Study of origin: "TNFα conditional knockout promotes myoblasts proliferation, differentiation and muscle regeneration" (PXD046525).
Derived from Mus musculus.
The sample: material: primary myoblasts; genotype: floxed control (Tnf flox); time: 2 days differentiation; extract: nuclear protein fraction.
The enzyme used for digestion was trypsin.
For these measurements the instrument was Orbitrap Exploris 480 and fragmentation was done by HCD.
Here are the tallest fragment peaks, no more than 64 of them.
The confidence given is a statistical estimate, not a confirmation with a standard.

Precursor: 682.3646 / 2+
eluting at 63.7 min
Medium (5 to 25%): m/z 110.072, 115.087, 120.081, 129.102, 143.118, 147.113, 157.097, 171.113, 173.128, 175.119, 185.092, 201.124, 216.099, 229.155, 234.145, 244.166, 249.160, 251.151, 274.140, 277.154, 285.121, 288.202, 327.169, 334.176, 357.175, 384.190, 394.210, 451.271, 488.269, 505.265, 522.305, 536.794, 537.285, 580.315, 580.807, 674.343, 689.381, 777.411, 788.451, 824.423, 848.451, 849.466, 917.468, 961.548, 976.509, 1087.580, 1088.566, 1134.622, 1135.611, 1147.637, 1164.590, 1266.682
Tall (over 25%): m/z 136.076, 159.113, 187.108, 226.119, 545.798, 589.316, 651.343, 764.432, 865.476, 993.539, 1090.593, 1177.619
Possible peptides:
#1 SVSPQTLEAYIR (0.99)
PTMs: none
Precursor mass error: +0.2 ppm
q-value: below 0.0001
Source protein: Spastin (Spast, Q9QYY8)
Taxon: Mus musculus
Order taken from the database: S1-V2
Assigned peaks: 545.798 y_9++ | 865.476 y_7 | 1090.593 y_9 | 187.108 b_2 | 159.113 a_2 | 589.316 y_10++ | 136.076 immonium Y | 993.539 y_8 | 1177.619 y_10 | 764.432 y_6 | 651.343 y_5 | 226.119 internal PQ | 537.285 y_9-NH3++ | 522.305 y_4 | 249.160 internal YI-CO | 848.451 y_7-NH3 | 274.140 b_3 | 536.794 y_9-H2O++ | 580.315 y_10-H2O++ | 185.092 internal SP | 175.119 y_1 | 976.509 y_8-NH3 | 451.271 y_3 | 288.202 y_2 | 277.154 internal YI | 488.269 y_8-H2O++ | 327.169 internal PQT | 580.807 y_10-NH3++ | 157.097 internal SP-CO | 824.423 b_8-H2O